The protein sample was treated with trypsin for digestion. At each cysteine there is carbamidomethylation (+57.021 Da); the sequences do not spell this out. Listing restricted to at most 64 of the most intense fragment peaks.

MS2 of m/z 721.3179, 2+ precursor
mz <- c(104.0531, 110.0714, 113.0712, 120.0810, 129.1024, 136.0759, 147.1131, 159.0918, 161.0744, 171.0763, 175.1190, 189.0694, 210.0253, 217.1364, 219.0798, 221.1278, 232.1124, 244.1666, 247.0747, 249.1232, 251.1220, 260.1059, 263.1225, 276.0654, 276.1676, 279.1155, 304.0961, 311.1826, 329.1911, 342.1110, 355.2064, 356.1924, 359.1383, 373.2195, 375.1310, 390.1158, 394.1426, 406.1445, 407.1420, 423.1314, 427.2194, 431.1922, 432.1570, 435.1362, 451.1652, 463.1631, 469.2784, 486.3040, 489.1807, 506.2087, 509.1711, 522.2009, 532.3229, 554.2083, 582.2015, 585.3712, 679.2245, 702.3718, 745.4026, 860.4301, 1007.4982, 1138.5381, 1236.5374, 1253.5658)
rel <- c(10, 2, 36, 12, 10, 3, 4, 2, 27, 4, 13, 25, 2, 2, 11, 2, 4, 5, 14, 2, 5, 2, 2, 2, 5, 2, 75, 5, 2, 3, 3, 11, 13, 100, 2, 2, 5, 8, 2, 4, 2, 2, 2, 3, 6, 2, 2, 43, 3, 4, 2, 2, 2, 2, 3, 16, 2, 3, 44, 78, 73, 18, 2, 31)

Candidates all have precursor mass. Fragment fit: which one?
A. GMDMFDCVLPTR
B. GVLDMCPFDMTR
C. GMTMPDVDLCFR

A, which is GMDMFDCVLPTR. Per candidate, the matched b and y ions number 14 for A, 2 for B and 3 for C.

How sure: 0.99
Fragment matches: M immonium = 104.0531, F immonium = 120.0810, a(2) = 161.0744, y(1) = 175.1190, b(2) = 189.0694, internal-MD-CO = 219.0798, internal-CV-CO = 232.1124, internal-MD = 247.0747, internal-MF-CO = 251.1220, internal-CV = 260.1059, internal-DC = 276.0654, y(2) = 276.1676, internal-MF = 279.1155, b(3) = 304.0961, y(3)-H2O = 355.2064, y(3)-NH3 = 356.1924, y(3) = 373.2195, internal-DCV = 375.1310, internal-DMF = 394.1426, a(4) = 407.1420, internal-FDC = 423.1314, b(4) = 435.1362, y(4)-NH3 = 469.2784, y(4) = 486.3040, internal-DMFD = 509.1711, internal-FDCV = 522.2009, a(5) = 554.2083, b(5) = 582.2015, y(5) = 585.3712, b(6)-H2O = 679.2245, y(6) = 745.4026, y(7) = 860.4301, y(8) = 1007.4982, y(9) = 1138.5381, y(10)-NH3 = 1236.5374, y(10) = 1253.5658